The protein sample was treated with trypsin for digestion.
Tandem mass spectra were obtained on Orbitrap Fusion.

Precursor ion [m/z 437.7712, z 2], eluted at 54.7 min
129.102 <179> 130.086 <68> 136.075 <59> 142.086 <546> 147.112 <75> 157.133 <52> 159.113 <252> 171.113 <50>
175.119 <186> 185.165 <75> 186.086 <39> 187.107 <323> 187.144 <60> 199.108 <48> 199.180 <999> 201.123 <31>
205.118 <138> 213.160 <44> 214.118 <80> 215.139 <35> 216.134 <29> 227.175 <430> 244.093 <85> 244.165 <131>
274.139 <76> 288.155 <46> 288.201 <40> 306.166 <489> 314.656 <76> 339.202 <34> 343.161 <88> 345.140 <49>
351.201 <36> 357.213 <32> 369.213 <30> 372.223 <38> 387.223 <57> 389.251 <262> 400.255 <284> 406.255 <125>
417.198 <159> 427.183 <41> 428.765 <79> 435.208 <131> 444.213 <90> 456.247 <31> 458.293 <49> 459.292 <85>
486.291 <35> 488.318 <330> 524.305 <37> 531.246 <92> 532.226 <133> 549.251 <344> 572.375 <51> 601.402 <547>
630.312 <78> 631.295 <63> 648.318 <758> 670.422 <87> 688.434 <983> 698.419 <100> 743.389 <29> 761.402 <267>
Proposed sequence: K(+58.01)SLVTIR
Certainty: 0.75
Alternative assignments: another sequence or form [0.25]
Neutral mass: 873.528 Da
Assigned peaks: [(159.11, "a1"), (175.12, "y1"), (274.14, "b2"), (288.20, "y2"), (369.21, "b3-H2O"), (372.22, "y3-NH3"), (387.22, "b3"), (389.25, "y3"), (428.77, "precursor-H2O++"), (458.29, "a4"), (486.29, "b4"), (488.32, "y4"), (601.40, "y5"), (670.42, "y6-H2O"), (688.43, "y6")]